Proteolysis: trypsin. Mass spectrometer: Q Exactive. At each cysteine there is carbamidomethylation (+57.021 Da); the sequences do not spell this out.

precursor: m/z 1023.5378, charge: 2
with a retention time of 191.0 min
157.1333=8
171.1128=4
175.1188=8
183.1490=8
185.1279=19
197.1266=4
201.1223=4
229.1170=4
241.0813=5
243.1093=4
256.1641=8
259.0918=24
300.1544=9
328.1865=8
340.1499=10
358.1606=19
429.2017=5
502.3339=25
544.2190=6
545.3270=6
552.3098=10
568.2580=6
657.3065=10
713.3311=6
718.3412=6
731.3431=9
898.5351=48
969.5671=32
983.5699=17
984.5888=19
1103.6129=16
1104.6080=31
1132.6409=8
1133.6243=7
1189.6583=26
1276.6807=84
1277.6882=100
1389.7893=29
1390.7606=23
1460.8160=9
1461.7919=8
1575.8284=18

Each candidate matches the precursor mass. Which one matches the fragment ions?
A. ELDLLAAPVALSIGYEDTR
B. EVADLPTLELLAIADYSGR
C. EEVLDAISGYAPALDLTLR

C, sequence EEVLDAISGYAPALDLTLR. How many b and y ions does each candidate match? 3 for A, 3 for B and 13 for C.

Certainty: 99%
Ions assigned: 157.1333 is AI-CO internal, 175.1188 is y1, 185.1279 is AI internal, 201.1223 is IS internal, 229.1170 is EV internal, 241.0813 is b2-H2O, 259.0918 is b2, 300.1544 is LDA internal, 328.1865 is VLD internal, 340.1499 is b3-H2O, 358.1606 is b3, 502.3339 is y4, 568.2580 is b5-H2O, 657.3065 is b6, 898.5351 is y8, 969.5671 is y9, 1132.6409 is y10, 1189.6583 is y11, 1276.6807 is y12, 1277.6882 is y12 iso1, 1389.7893 is y13, 1460.8160 is y14, 1575.8284 is y15